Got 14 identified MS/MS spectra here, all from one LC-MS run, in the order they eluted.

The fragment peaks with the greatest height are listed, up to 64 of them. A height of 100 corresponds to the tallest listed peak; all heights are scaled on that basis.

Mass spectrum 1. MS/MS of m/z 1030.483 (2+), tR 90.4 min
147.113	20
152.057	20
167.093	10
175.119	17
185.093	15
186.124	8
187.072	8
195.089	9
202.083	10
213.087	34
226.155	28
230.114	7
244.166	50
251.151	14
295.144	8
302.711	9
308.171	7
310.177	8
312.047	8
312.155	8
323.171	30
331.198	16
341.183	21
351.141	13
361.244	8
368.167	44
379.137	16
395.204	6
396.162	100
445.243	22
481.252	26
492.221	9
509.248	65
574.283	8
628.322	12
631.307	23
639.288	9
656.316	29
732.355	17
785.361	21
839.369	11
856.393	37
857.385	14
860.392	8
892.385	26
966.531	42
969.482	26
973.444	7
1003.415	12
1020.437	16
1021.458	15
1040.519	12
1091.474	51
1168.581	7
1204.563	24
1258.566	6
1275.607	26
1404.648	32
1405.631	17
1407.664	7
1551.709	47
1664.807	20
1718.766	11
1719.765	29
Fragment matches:
147.113  y1
244.166  y2
331.198  y3
445.243  y4
574.283  y5
631.307  y6
732.355  y7
892.385  y8
1020.437  y9
1091.474  y10
1204.563  y11
1275.607  y12
1404.648  y13
1551.709  y14
1664.807  y15
202.083  b2
396.162  b4
509.248  b5
656.316  b6
785.361  b7
856.393  b8
969.482  b9
1040.519  b10
1168.581  b11
226.155  y2-H2O
1003.415  y9-NH3
1258.566  y12-NH3
379.137  b4-NH3
492.221  b5-NH3
639.288  b6-NH3
839.369  b8-NH3
368.167  a4
481.252  a5
628.322  a6
167.093  internal-GH-CO
185.093  internal-SP
187.072  internal-GE
195.089  internal-GH
251.151  internal-HL
308.171  internal-GHL
395.204  internal-SGHL
Plausible peptides:
1. NSGHLFEAIAQC(+57.02)TGENSPK - 0.99

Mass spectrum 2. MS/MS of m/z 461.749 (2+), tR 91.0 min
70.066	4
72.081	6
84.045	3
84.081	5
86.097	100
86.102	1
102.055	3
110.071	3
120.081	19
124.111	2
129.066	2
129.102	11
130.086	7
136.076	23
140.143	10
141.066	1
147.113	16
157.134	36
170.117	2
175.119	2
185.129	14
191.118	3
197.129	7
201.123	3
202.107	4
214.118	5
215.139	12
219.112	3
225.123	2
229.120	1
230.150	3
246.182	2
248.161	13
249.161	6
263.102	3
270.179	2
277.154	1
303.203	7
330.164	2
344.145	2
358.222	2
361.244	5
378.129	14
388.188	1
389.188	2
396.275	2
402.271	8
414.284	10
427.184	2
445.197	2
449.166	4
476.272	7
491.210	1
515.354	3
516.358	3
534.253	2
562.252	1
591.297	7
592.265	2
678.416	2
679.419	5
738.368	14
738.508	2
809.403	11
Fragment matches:
147.113  y1
248.161  y2
361.244  y3
476.272  y4
591.297  y5
738.368  y6
809.403  y7
185.129  b2
562.252  b5
129.102  y1-H2O
130.086  y1-NH3
230.150  y2-H2O
157.134  a2
534.253  a5
191.118  internal-AF-CO
197.129  internal-LT-H2O
201.123  internal-DL-CO
215.139  internal-LT
219.112  internal-AF
229.120  internal-DL
263.102  internal-FD
330.164  internal-DLT
344.145  internal-DDL
378.129  internal-FDD
445.197  internal-DDLT
449.166  internal-AFDD
84.081  imm. K-NH3
86.097  imm. L/I
120.081  imm. F
Plausible peptides:
1. LAFDDLTK - 0.99

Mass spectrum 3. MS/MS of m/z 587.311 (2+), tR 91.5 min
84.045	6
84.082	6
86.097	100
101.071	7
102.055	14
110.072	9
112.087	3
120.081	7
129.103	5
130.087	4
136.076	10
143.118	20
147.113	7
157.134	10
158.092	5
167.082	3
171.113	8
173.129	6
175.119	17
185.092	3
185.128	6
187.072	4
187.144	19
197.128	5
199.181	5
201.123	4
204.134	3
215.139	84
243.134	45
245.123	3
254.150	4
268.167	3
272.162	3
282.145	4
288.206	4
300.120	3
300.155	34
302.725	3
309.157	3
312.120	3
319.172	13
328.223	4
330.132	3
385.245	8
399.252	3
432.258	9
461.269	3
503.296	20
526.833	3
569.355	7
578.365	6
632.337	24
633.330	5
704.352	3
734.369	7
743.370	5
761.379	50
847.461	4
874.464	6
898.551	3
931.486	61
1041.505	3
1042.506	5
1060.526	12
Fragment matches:
175.119  y1
319.172  y3
432.258  y4
503.296  y5
632.337  y6
761.379  y7
874.464  y8
931.486  y9
1060.526  y10
243.134  b2
300.155  b3
158.092  y1-NH3
245.123  y2-NH3
743.370  y7-H2O
282.145  b3-H2O
215.139  a2
272.162  a3
143.118  internal-GI-CO
157.134  internal-AL-CO
171.113  internal-GI
185.128  internal-AL
187.072  internal-EG
312.120  internal-EEA-H2O
330.132  internal-EEA
84.045  imm. E-H2O
86.097  imm. L/I
102.055  imm. E
112.087  imm. R-NH3
Plausible peptides:
1. LEGIEEALGSR - 0.99

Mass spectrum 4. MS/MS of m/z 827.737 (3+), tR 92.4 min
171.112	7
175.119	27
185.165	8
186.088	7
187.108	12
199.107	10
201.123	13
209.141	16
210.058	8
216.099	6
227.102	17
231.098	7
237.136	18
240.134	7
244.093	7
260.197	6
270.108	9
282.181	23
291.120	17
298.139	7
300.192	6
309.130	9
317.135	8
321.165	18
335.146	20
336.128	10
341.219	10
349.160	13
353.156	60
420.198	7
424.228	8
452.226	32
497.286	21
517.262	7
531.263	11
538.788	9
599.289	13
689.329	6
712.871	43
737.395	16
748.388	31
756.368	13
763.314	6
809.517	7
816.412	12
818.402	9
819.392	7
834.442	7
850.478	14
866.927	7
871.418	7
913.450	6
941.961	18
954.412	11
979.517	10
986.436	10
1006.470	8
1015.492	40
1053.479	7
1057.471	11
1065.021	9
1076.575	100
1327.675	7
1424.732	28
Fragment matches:
175.119  y1
737.395  y6
850.478  y7
979.517  y8
1076.575  y9
538.788  y9 2+
1327.675  y12
1424.732  y13
712.871  y13 2+
748.388  y14 2+
913.450  y17 2+
941.961  y18 2+
1015.492  y19 2+
1065.021  y20 2+
216.099  b2
353.156  b3
452.226  b4
599.289  b5
871.418  b8
986.436  b9
1057.471  b10
335.146  b3-H2O
336.128  b3-NH3
424.228  a4
199.107  internal-PE-CO
209.141  internal-HV-CO
227.102  internal-PE
237.136  internal-HV
244.093  internal-QD
349.160  internal-PGGH
Plausible peptides:
1. NTHVFGSQDAPGGHPEITFTNVR - 0.99

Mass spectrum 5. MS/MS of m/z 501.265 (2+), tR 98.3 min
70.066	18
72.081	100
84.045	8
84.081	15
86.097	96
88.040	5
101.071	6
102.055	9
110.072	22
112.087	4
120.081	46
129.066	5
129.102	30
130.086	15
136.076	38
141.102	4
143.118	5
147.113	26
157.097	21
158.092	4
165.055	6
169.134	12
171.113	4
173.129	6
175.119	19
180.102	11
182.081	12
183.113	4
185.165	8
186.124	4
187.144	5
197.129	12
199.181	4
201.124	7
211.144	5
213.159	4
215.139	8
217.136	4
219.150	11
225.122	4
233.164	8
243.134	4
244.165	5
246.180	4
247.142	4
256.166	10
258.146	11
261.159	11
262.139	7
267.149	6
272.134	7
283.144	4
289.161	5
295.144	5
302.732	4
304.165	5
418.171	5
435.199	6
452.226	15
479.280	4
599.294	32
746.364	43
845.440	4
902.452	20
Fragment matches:
175.119  y1
289.161  y2
452.226  y3
599.294  y4
746.364  y5
845.440  y6
902.452  y7
157.097  b2
256.166  b3
158.092  y1-NH3
272.134  y2-NH3
435.199  y3-NH3
129.102  a2
219.150  internal-VF-CO
247.142  internal-VF
267.149  internal-FF-CO
295.144  internal-FF
304.165  internal-GVF
72.081  imm. V
112.087  imm. R-NH3
120.081  imm. F
136.076  imm. Y
Plausible peptides:
1. VGVFFYNR - 0.99

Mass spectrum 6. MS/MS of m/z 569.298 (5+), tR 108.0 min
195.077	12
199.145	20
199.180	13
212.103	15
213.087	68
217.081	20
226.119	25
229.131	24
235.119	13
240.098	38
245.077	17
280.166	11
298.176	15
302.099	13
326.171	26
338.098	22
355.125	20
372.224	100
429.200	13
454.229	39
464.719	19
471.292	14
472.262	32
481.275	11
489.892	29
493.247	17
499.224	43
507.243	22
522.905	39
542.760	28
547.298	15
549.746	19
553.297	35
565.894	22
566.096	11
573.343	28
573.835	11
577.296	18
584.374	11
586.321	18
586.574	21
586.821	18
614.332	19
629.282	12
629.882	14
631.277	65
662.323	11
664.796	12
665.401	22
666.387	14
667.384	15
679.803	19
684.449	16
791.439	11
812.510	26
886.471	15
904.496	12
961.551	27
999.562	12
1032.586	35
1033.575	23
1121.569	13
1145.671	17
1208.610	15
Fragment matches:
791.439  y6
961.551  y8
481.275  y8 2+
1032.586  y9
1145.671  y10
573.343  y10 2+
629.882  y11 2+
665.401  y12 2+
240.098  b2-NH3
355.125  b3-NH3
499.224  b9-H2O 2+
549.746  b10-H2O 2+
631.277  b11-H2O 2+
679.803  b12-H2O 2+
229.131  a2
565.894  precursor-NH3 5+
302.099  internal-DEG
566.096  precursor-NH3 5+ isotope
Plausible peptides:
1. QQDEGVSDRTYPHAIIAGIDRYPLK - 0.90

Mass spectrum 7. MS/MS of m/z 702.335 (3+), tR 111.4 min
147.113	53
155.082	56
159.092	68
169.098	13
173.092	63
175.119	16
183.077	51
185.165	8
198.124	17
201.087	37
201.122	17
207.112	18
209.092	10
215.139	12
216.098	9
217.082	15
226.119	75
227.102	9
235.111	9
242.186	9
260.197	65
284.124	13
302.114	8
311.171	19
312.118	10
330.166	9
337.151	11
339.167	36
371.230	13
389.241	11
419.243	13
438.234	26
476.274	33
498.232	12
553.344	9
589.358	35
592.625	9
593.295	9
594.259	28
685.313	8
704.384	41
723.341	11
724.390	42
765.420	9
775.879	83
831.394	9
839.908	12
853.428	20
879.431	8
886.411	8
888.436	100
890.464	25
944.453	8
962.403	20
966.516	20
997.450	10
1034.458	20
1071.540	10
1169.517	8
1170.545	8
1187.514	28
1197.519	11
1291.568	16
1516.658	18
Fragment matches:
147.113  y1
260.197  y2
389.241  y3
476.274  y4
589.358  y5
704.384  y6
890.464  y7
775.879  y12 2+
839.908  y13 2+
888.436  y14 2+
592.625  y14 3+
201.087  b2
242.186  y2-H2O
371.230  y3-H2O
831.394  y13-NH3 2+
879.431  y14-H2O 2+
183.077  b2-H2O
312.118  b3-H2O
1034.458  b9-H2O
1197.519  b10-H2O
173.092  a2
198.124  internal-PQ-CO
201.122  internal-LS
209.092  internal-EP-H2O
217.082  internal-SE
226.119  internal-PQ
227.102  internal-EP
302.114  internal-WD
330.166  internal-LSE
498.232  internal-PRDE
723.341  internal-PQPRDE
159.092  imm. W
Plausible peptides:
1. EAEPQPRDEYWDLSELK - 0.99

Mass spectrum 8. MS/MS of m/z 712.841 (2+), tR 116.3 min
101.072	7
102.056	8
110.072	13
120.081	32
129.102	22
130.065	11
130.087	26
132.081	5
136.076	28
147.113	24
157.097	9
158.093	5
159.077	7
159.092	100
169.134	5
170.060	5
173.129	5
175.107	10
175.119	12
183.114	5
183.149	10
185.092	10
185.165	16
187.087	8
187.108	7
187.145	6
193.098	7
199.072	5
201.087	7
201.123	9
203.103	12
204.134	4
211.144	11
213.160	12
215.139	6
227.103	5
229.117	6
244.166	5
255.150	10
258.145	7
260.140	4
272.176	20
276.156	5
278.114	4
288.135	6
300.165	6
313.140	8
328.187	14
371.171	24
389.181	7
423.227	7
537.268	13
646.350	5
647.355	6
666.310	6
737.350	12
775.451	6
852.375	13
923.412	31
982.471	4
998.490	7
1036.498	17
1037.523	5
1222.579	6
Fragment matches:
147.113  y1
276.156  y2
423.227  y3
537.268  y4
666.310  y5
737.350  y6
852.375  y7
923.412  y8
1036.498  y9
1222.579  y10
203.103  b2
389.181  b3
129.102  y1-H2O
130.087  y1-NH3
258.145  y2-H2O
185.092  b2-H2O
371.171  b3-H2O
175.107  a2
201.087  internal-AE
260.140  internal-TW-CO
288.135  internal-TW
102.056  imm. E
120.081  imm. F
159.092  imm. W
Plausible peptides:
1. TTWLADAENFEK - 0.99

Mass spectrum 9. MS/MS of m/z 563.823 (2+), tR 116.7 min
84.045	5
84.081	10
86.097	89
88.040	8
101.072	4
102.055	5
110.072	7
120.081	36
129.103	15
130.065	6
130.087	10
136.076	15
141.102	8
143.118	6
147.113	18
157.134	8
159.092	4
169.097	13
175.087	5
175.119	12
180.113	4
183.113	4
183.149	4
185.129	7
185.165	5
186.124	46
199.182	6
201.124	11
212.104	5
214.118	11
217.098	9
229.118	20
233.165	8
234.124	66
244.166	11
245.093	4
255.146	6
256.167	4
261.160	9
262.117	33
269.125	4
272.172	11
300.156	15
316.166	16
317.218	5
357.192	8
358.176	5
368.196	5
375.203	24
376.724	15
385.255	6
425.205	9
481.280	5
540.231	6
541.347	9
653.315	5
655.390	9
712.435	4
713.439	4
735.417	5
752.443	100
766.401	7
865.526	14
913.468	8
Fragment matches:
175.119  y1
272.172  y2
385.255  y3
541.347  y5
655.390  y6
752.443  y7
376.724  y7 2+
865.526  y8
262.117  b2
375.203  b3
255.146  y2-NH3
735.417  y7-NH3
245.093  b2-NH3
357.192  b3-H2O
358.176  b3-NH3
234.124  a2
212.104  internal-PN
233.165  internal-FL-CO
261.160  internal-FL
269.125  internal-PNG
368.196  internal-PNGV
481.280  internal-PNGVL
86.097  imm. L/I
120.081  imm. F
Plausible peptides:
1. NFLPNGVLPR - 0.99

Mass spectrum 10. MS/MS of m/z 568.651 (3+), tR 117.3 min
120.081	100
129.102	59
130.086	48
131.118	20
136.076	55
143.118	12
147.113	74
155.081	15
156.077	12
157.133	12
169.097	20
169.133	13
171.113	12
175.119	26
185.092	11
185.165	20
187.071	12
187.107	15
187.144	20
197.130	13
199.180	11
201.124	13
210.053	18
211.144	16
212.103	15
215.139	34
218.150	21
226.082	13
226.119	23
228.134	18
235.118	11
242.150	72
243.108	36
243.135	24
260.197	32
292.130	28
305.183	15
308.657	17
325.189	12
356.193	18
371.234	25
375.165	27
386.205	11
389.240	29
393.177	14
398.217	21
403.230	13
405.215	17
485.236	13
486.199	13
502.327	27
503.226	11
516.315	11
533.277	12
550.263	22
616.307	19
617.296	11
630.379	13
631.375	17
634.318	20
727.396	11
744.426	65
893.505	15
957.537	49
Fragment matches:
147.113  y1
260.197  y2
389.240  y3
502.327  y4
630.379  y5
744.426  y6
957.537  y9
242.150  b2
405.215  b3
533.277  b4
634.318  b5
129.102  y1-H2O
130.086  y1-NH3
371.234  y3-H2O
727.396  y6-NH3
616.307  b5-H2O
617.296  b5-NH3
228.134  internal-LGG
356.193  internal-NQI
375.165  internal-YQT-H2O
393.177  internal-YQT
485.236  internal-NQIE
136.076  imm. Y
Plausible peptides:
1. LQYQTLGGVNQIELK - 0.99

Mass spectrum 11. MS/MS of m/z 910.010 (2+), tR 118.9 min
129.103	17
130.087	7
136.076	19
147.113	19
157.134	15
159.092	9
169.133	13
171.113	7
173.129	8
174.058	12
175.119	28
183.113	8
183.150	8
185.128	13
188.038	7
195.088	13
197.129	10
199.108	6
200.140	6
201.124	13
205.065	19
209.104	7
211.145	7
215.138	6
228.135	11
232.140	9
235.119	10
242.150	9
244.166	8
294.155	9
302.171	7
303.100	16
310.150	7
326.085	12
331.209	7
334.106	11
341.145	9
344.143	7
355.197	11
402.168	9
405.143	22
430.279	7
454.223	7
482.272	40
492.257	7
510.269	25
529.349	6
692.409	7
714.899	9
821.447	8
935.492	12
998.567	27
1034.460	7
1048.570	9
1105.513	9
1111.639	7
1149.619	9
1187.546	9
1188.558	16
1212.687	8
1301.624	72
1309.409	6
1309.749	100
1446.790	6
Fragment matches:
175.119  y1
998.567  y10
1111.639  y11
1212.687  y12
1309.749  y13
1446.790  y14
201.124  b2
302.171  b3
510.269  b5
821.447  b8
714.899  y14-H2O 2+
183.113  b2-H2O
355.197  b4-H2O
492.257  b5-H2O
173.129  a2
482.272  a5
310.150  internal-TAH
Plausible peptides:
1. SITAHPTLPLAASVGIDR - 0.90
Likely co-fragmented peptide: GM(+15.99)EAIPVAGGAFSNYYR, 2+, precursor 909.93. Ions: b2 205.065, b3 334.106, b4 405.143, y10 1105.513, y12 1301.624

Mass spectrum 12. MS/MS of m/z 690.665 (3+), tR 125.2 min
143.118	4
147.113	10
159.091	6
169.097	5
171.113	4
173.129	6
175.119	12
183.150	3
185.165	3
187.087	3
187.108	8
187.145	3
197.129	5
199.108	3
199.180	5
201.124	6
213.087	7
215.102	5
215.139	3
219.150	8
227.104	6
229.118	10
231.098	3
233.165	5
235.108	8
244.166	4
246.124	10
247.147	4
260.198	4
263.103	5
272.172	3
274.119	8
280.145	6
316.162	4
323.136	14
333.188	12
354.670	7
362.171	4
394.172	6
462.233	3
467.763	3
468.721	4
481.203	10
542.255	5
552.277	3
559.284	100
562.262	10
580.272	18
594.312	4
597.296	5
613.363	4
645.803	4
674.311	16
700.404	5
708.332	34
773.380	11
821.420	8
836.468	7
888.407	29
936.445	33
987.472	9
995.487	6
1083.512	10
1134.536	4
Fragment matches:
175.119  y1
272.172  y2
594.312  y5
995.487  y8
274.119  b2
246.124  a2
159.091  imm. W
Plausible peptides:
1. SWEELTETVC(+57.02)QLHNAPR - 0.90

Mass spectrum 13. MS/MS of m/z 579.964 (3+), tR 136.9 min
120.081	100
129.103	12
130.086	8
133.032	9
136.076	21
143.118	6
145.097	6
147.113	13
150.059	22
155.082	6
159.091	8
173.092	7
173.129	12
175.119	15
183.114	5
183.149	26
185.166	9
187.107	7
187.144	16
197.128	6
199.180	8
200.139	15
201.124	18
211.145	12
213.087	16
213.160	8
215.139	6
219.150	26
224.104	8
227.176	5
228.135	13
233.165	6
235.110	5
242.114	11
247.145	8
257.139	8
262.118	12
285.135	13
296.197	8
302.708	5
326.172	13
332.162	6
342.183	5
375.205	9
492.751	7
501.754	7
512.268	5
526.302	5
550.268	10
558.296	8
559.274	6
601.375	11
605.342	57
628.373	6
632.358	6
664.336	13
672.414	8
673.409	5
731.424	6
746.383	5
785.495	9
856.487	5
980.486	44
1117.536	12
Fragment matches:
175.119  y1
605.342  y5
980.486  y8
1117.536  y9
559.274  y9 2+
746.383  y12 2+
247.145  b2
550.268  y9-H2O 2+
219.150  a2
375.205  internal-FNI
120.081  imm. F
136.076  imm. Y
Plausible peptides:
1. VFNIFHPYDPVAYR - 0.90

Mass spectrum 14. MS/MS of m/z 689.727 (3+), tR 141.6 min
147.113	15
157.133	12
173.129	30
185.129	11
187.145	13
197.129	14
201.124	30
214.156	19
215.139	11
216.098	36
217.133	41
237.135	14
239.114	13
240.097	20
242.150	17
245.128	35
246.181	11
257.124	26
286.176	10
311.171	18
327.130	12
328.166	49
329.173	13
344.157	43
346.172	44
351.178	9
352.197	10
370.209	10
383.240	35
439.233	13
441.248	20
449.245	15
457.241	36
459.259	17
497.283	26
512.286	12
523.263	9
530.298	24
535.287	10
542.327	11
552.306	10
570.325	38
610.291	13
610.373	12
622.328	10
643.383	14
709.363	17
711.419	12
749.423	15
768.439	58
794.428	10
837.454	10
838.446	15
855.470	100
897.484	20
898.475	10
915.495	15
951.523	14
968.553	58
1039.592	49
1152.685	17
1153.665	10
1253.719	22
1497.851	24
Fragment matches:
147.113  y1
246.181  y2
383.240  y3
497.283  y4
610.373  y5
711.419  y6
768.439  y7
855.470  y8
968.553  y9
1039.592  y10
1152.685  y11
1253.719  y12
1497.851  y14
749.423  y14 2+
201.124  b2
457.241  b4
570.325  b5
915.495  b8
837.454  y8-H2O
838.446  y8-NH3
951.523  y9-NH3
311.171  b3-H2O
439.233  b4-H2O
897.484  b8-H2O
898.475  b8-NH3
173.129  a2
542.327  a5
157.133  internal-LA-CO
185.129  internal-LA
187.145  internal-TL-CO
197.129  internal-TL-H2O
214.156  internal-QL-CO
215.139  internal-TL
216.098  internal-SQ
217.133  internal-PF-CO
237.135  internal-HV
242.150  internal-QL
245.128  internal-PF
257.124  internal-QQ
286.176  internal-TLA
344.157  internal-SQQ
351.178  internal-NHV
370.209  internal-QQL
459.259  internal-LPFT
530.298  internal-PFTLA
643.383  internal-PFTLAL
Plausible peptides:
1. LSQQLPFTLALSGTLNHVK - 0.99

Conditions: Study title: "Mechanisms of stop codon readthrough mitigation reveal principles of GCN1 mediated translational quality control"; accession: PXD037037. The study's record names Caenorhabditis elegans and Homo sapiens. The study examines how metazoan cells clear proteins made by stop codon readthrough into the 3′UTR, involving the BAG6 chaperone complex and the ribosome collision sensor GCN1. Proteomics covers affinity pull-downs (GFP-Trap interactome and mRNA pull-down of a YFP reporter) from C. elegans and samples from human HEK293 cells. For digestion, trypsin was used. Instrument: Q Exactive HF, HCD.